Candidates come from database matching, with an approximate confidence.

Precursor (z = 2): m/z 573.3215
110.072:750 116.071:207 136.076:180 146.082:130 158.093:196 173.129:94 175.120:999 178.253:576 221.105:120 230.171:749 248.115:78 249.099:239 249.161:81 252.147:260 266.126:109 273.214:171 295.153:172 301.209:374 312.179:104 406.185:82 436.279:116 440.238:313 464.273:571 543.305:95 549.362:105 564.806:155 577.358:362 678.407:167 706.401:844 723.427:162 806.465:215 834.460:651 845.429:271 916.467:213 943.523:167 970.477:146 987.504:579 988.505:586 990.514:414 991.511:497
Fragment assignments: imm(H) at 110.072; imm(Y) at 136.076; y(1)-NH3 at 158.093; y(1) at 175.120; whole tag at 230.171; internal QH at 266.126; a(1) at 273.214; y(2)-NH3 at 295.153; b(1) at 301.209; y(2) at 312.179; a(2) at 436.279; y(3) at 440.238; b(2) at 464.273; a(3) at 549.362; precursor-NH3 2+ at 564.806; b(3) at 577.358; a(4) at 678.407; b(4) at 706.401; a(5) at 806.465; b(5) at 834.460; y(6) at 845.429
Best match: [TMT6plex]-AYLEQHR
P(correct): 99%
Molecular formula: C48[13C]4H81N14[15N]O14 | Precursor mass error: +8.1 ppm | Intensity explained: 62% | Cleavages seen: 6 of 6 | Source protein: Methyltransferase (Dhaf_3830, B8FRT6) | Position in protein: 101-107 | Neutral mass: 1144.628 Da

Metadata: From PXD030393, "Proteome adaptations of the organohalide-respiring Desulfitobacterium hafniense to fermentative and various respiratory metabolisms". Material from Desulfitobacterium hafniense DCB-2 was analysed. Sample conditions: strain: DCB-2; material: cells; extract: OFF-Gel peptide fraction; fraction: 10. Proteins were subjected to digestion with trypsin. How were the spectra acquired? On Orbitrap Fusion Lumos, using HCD.